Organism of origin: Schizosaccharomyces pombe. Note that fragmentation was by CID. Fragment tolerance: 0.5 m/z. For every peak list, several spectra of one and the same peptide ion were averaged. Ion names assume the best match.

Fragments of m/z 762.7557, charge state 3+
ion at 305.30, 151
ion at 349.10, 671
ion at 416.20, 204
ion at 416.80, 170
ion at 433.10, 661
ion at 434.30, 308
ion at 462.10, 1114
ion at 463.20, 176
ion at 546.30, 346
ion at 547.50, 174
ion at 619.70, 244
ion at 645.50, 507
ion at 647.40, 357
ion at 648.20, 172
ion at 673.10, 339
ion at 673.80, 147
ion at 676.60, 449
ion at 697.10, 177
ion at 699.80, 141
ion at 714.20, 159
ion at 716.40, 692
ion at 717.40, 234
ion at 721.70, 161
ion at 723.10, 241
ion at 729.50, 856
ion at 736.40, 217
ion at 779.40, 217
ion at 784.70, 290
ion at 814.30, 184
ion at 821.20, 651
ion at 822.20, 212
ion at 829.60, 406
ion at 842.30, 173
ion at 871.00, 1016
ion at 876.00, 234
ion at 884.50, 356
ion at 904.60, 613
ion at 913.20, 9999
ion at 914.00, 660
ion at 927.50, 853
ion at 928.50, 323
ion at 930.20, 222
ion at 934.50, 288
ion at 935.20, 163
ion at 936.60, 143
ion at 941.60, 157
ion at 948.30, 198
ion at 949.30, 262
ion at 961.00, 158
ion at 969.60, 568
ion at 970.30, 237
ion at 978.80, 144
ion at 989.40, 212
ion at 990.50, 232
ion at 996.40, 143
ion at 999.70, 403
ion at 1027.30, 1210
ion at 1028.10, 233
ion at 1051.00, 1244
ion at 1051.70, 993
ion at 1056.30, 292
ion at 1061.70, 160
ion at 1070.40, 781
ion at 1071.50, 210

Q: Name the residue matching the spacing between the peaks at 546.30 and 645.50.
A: The gap amounts to 99.20; the matching residue is valine (V) at residue mass 99.07.

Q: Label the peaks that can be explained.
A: 433.10 -> y4; 546.30 -> y5 +L; 645.50 -> y6 +V; 716.40 -> y7 +A; 829.60 -> y8 +L; 723.10 -> y14²⁺; 779.40 -> y15²⁺ +L; 913.20 -> y18²⁺ +PGL; 969.60 -> y19²⁺ +I; 1051.00 -> y20²⁺ +Y; 349.10 -> b3 +GQY; 462.10 -> b4 +I; 871.00 -> b17²⁺; 927.50 -> b18²⁺ +L; 1027.30 -> b20²⁺ +QA; 416.20 -> y4-NH3; 729.50 -> b14²⁺ or b7; 463.20 -> b4 iso1; 717.40 -> y7 iso1

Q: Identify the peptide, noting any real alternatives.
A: GQYIPGLLVNGMDVLAVLQASK
Assignment confidence: 99%
Competing matches: none

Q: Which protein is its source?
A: Pyruvate dehydrogenase E1 component subunit alpha, mitochondrial (pda1, Q10489), residues 263 to 284.